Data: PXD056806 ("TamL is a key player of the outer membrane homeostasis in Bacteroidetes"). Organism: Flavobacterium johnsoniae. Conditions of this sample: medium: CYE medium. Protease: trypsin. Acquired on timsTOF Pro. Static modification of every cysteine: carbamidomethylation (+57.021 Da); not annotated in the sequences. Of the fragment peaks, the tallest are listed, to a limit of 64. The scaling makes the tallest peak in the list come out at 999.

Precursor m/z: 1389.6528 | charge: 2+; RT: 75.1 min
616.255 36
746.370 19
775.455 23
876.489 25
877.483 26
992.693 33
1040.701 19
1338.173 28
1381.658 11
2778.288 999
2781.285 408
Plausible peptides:
- NNNCLLQMGGSDQWGNITTGTELVR	0.60
Measured neutral mass: 2777.291 Da
What each peak is: 616.26 [b5], 876.49 [y8], 2778.29 [precursor]